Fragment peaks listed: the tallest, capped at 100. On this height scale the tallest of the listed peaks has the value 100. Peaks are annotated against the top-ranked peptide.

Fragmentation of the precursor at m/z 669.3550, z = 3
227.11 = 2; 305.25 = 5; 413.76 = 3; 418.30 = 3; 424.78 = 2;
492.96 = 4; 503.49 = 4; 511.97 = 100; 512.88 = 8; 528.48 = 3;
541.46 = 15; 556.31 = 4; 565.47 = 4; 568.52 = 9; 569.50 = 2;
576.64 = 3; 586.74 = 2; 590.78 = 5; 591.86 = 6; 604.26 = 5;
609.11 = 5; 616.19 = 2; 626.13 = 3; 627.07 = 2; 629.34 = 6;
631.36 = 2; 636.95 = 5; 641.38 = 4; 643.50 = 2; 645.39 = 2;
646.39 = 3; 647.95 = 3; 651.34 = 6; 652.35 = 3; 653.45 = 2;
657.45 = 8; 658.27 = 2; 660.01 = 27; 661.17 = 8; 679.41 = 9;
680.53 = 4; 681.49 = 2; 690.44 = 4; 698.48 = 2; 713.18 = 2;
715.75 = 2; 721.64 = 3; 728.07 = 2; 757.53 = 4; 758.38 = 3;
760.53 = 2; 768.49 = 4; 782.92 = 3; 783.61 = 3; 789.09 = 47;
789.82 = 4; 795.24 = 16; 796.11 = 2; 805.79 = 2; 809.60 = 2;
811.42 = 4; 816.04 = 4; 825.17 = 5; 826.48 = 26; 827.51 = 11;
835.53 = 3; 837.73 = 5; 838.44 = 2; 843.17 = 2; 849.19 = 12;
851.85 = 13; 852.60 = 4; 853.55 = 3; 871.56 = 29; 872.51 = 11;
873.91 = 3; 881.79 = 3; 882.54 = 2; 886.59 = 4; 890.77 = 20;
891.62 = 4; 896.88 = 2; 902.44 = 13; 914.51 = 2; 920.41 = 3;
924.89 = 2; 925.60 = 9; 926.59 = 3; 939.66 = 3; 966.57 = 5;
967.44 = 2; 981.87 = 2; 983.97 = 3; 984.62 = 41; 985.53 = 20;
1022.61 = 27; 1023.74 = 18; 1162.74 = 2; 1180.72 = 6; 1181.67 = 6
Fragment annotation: {"y3": 305.25, "y4": 418.30, "y9 2+": 511.97, "b10 2+": 541.46, "y5": 565.47, "y10 2+": 568.52, "b6": 657.45, "b6 13C": 658.27, "y6": 679.41, "y6 13C": 680.53, "b14 2+": 795.24, "y7": 826.48, "y7 13C": 827.51, "b15 2+": 851.85, "b8": 871.56, "b8 13C": 872.51, "y16 2+": 890.77, "b16 2+": 902.44, "y8": 925.60, "y8 13C": 926.59, "b9-H2O": 966.57, "b9-H2O 13C": 967.44, "b9": 984.62, "b9 13C": 985.53, "y9": 1022.61, "y9 13C": 1023.74, "b11": 1180.72}
Plausible peptides:
1. LLN[+0.9840]GEEVDLPVFNFITGK	very likely
Mods: deamidation on N3
Error: +1.2 ppm
Bond coverage: 11 of 17
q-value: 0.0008
Protein: Uridine kinase (SAMN02745229_01534, A0A1M5YJ35)
Protein's organism: Butyrivibrio fibrisolvens
Precursor neutral mass: 2005.043 Da
Order not shown by the fragments: N3-E6, V7-D8, G17-K18

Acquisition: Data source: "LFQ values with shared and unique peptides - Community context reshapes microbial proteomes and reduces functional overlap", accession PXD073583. Experimental condition: medium: YCFA medium. Proteolytic enzyme: trypsin. Which fragmentation method? CID. MS2 resolution: low (0.5 m/z tolerance).